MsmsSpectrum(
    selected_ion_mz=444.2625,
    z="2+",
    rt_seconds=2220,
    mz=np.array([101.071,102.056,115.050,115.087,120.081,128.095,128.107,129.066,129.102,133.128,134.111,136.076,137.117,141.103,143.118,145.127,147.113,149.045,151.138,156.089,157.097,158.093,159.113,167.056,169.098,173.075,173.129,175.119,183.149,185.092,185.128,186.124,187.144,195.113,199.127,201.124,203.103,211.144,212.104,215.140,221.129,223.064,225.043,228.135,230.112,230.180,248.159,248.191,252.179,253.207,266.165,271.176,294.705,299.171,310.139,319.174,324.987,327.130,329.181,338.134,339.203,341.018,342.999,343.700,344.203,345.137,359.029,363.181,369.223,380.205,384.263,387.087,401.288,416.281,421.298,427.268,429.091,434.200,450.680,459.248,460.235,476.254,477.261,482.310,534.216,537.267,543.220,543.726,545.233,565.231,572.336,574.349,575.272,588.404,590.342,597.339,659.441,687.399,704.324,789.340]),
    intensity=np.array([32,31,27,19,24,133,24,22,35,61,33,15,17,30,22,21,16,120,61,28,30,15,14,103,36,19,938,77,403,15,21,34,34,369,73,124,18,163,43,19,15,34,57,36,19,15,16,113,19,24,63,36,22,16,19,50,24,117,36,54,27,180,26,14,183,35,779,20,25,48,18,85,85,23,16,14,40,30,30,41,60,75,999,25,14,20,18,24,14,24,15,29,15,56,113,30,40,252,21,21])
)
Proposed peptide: SLPLPNDK(+4.03)
Confidence: high
Chemical formula: C39H62[2H]4N10O13
Theoretical neutral mass: 886.5062 Da
Matched intensity: 41%
From protein: U3 small nucleolar RNA-associated protein 4 homolog (UTP4, Q969X6)
Residues: 610-617
Organism: Homo sapiens
Precursor neutral mass: 886.510 Da
Order not fixed by the main ion series: S1-L2
Annotated peaks:
y1 151.138
y2 266.165
y3 380.205
y4 477.261
y5 590.342
y6 687.399
y6++ 344.203
b2 201.124
y1-H2O 133.128
y1-NH3 134.111
y3-NH3 363.181
y4-H2O 459.248
y4-NH3 460.235
y5-H2O 572.336
a2 173.129
internal-PND 327.130
internal-PLPND 537.267

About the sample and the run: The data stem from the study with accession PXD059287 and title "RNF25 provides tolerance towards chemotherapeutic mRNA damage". Sample origin: Homo sapiens. Sample details: strain: HAP1; material: cells; dose: 5 µM; time: 4 hours; extract: diGly (ubiquitin remnant) peptide enrichment. Proteins were proteolysed with trypsin. Instrument: Q Exactive Plus, HCD.